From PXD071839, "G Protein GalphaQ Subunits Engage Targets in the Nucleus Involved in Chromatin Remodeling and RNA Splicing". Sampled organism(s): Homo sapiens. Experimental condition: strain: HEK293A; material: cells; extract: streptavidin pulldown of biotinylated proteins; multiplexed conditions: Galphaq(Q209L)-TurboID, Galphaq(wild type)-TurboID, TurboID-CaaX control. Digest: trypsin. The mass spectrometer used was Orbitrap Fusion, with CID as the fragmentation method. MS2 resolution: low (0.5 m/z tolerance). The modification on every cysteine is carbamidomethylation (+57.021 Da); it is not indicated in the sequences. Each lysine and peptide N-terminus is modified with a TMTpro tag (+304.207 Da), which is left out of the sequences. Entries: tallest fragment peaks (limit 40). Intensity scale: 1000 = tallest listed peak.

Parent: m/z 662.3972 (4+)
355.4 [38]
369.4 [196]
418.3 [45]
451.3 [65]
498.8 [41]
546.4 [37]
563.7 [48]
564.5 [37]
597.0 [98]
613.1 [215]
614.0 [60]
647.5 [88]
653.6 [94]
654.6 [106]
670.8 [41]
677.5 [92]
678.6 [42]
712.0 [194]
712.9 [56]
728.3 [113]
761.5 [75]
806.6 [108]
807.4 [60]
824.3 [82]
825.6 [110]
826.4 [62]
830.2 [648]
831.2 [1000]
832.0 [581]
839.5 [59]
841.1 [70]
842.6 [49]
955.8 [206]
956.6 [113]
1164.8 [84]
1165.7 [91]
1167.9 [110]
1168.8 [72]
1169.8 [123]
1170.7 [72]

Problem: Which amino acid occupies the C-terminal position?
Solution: Lysine [K].

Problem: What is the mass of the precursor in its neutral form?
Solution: Multiplying (m/z − 1.00728) by 4 gives a neutral mass of 2645.560 Da.

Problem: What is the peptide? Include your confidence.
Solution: KPENDDDVEIKK [very strong]

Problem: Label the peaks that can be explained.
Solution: 451.3 = y(1), 498.8 = y(3)(2+), 613.1 = y(5)(2+), 670.8 = y(6)(2+), 728.3 = y(7)(2+), 842.6 = y(9)(2+), 955.8 = y(11)(2+), 369.4 = b(1)(2+), 597.0 = b(5)(2+), 654.6 = b(6)(2+), 712.0 = b(7)(2+), 761.5 = b(8)(2+), 806.6 = a(2), 1164.8 = a(5)

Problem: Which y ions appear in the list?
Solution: y1, y3, y5, y6, y7, y9 and y11.

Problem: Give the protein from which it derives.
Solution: Zinc transporter ZIP6 (SLC39A6, Q13433), residues 457 to 468.

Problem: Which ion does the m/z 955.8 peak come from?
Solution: It is y(11)(2+) at m/z 955.8: the last 11 residues (PENDDDVEIKK), charge 2+.